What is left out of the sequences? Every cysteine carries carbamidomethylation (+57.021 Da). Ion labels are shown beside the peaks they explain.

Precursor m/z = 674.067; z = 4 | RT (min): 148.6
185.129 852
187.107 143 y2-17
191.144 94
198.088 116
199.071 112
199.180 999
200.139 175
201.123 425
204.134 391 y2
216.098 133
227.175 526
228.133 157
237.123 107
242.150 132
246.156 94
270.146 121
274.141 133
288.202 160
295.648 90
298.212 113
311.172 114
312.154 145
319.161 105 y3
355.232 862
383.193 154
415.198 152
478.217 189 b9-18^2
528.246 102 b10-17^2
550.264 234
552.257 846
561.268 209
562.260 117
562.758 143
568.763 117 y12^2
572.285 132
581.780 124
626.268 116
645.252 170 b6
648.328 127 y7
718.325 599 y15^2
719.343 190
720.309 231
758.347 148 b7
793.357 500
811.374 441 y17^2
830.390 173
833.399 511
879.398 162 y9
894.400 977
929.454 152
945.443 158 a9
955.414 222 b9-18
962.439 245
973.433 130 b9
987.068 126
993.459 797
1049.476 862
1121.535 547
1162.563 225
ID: EGHTGYLNTVSVSPDGSLCASGGKDGK - 90%
Modified residues: only the fixed ones
Calculated monoisotopic mass: 2692.2399 Da
Cleavages seen: 10 of 26
Protein: Small ribosomal subunit protein RACK1 (TRIADDRAFT_37621, B3RW27)
Location: 190-216
Residues whose order the peaks leave open: E1-Y6, N8-T9, S11-V12, S13-D15, G16-L18, C19-A20, S21-K24, G26-K27

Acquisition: Material from Trichoplax sp. H2 was analysed. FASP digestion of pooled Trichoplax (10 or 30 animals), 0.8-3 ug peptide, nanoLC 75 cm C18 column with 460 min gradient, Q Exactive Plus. Proteolysis: trypsin. The method of fragmentation was HCD.